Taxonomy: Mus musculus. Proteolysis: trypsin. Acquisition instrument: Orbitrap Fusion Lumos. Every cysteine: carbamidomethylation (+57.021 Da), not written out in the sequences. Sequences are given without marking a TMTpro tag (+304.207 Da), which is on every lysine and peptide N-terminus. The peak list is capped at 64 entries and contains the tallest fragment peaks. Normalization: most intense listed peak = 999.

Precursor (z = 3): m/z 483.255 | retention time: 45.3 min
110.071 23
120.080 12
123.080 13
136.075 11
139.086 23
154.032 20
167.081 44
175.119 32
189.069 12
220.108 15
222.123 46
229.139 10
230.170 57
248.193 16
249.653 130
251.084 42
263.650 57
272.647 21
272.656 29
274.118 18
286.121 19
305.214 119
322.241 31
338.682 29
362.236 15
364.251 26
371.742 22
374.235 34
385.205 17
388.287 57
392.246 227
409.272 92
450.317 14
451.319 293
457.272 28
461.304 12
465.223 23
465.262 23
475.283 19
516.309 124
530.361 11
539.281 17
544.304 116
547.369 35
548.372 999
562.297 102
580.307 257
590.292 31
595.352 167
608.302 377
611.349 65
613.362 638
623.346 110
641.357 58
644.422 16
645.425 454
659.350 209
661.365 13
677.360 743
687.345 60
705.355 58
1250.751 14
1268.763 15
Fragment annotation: {"y1+": 451.319, "y2+": 548.372, "y3+": 645.425, "y4++": 371.742, "b1+": 392.246, "b2+": 539.281, "y2-H2O+": 530.361, "b2-CH4SO+": 475.283, "b3-H3PO4+": 608.302, "b4-H3PO4+": 705.355, "a1+": 364.251, "whole tag": 305.214}
Likeliest peptide: SM(ox)S(ph)PPPK - 0.99
Molecular formula: C48[13C]14H105N10[15N]4O20PS
Order not fixed by the main ion series: none